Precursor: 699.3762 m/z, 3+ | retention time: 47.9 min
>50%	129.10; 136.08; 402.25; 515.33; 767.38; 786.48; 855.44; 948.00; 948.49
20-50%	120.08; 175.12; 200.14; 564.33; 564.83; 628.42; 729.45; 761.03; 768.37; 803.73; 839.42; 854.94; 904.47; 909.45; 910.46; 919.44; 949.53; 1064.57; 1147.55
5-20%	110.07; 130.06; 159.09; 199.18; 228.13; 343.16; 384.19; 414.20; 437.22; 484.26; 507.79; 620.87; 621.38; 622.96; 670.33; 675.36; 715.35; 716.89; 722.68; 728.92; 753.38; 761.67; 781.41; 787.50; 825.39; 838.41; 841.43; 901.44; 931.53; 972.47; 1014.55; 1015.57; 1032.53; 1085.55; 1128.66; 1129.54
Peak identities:
| m/z | ion |
|---|---|
| 175.12 | y(1) +R |
| 402.25 | y(4) +GAV |
| 515.33 | y(5) +L |
| 628.42 | y(6) +L |
| 729.45 | y(7) +T |
| 786.48 | y(8) +G |
| 1064.57 | y(10) +DY |
| 414.20 | b(4) |
| 919.44 | b(7) +RYW |
| 1032.53 | b(8) +L |
| 1147.55 | b(9) +D |
| 931.53 | y(9)-18 |
| 715.35 | b(6)-18 |
| 901.44 | b(7)-18 |
| 1129.54 | b(9)-18 |
| 839.42 | b(14)-17^2 |
| 228.13 | int. GAV |
| 136.08 | Imm-Y |
| 159.09 | Imm-W |
Suggested sequence: ENGLRYWLDYGTLLGAVR (high, 90%)
Mods: none; Elemental formula: C96H146N26O27; Precursor mass error: +10.3 ppm; From protein: LicD family protein (Amuc_1746, B2UMK8); Location: 85-102; Residues whose order the peaks leave open: E1-L4, R5-W7, G15-V17

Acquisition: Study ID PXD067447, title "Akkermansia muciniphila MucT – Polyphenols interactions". This one is from Akkermansia muciniphila ATCC BAA-835. Recorded for this sample: strain: MucT (ATCC BAA-835); material: cells; medium: basal medium; treatment: vehicle control; time: 12 h. Enzyme: trypsin. Acquired on Orbitrap Exploris 480 with HCD.